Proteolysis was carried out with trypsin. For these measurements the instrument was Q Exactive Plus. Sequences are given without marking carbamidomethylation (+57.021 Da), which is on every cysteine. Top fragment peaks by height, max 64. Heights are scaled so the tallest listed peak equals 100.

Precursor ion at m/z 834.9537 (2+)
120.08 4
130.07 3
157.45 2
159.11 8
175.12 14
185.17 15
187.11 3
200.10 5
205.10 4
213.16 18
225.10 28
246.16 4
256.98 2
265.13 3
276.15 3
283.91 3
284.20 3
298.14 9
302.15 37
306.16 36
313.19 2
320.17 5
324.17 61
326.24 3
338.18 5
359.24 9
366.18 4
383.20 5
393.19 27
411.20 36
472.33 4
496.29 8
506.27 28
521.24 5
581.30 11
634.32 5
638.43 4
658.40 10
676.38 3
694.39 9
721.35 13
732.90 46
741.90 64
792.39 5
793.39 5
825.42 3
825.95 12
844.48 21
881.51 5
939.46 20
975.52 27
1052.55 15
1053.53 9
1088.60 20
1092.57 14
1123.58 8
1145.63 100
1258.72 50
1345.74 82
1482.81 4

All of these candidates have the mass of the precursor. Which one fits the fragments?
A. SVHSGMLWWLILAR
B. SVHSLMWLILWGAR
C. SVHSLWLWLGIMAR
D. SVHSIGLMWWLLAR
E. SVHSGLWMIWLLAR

Answer D: SVHSIGLMWWLLAR. A count of matched b and y ions gives 11 for A, 10 for B, 10 for C, 19 for D and 14 for E.

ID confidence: 99%
Peaks accounted for: 175.12 (y_1), 246.16 (y_2), 359.24 (y_3), 472.33 (y_4), 658.40 (y_5), 844.48 (y_6), 975.52 (y_7), 1088.60 (y_8), 1145.63 (y_9), 1258.72 (y_10), 1345.74 (y_11), 1482.81 (y_12), 741.90 (y_12^2), 187.11 (b_2), 324.17 (b_3), 411.20 (b_4), 581.30 (b_6), 694.39 (b_7), 825.42 (b_8), 732.90 (y_12-H2O^2), 306.16 (b_3-H2O), 393.19 (b_4-H2O), 506.27 (b_5-H2O), 676.38 (b_7-H2O), 159.11 (a_2), 383.20 (a_4), 825.95 (precursor-H2O^2), 225.10 (internal HS), 284.20 (internal IGL), 320.17 (internal HSI-H2O), 338.18 (internal HSI)